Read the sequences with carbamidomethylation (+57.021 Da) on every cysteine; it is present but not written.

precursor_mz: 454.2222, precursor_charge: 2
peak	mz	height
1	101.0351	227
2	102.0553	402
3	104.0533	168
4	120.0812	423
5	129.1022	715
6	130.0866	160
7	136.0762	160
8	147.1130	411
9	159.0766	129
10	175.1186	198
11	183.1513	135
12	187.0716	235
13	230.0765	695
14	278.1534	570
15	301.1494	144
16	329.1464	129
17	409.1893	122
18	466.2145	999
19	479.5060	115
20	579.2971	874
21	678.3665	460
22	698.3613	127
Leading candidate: (carb)-GEVLGMMK, probability 0.85
Modified residues: carbamylation on the N-terminus
Precursor error: -0.5 ppm
Matched intensity: 80%
Bonds covered: 7 of 7
Measured neutral mass: 906.430 Da
Marked peaks: 466.2145 -> y_4, 579.2971 -> y_5, 129.1022 -> y_1-H2O, 230.0765 -> b_2, 278.1534 -> y_2, 678.3665 -> y_6, 147.1130 -> y_1, 102.0553 -> Imm-E, 101.0351 -> b_1, 104.0533 -> Imm-M, 130.0866 -> y_1-NH3, 301.1494 -> a_3, 329.1464 -> b_3, 409.1893 -> y_3

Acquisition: The enzyme used for digestion was trypsin. The peptides were measured on Q Exactive.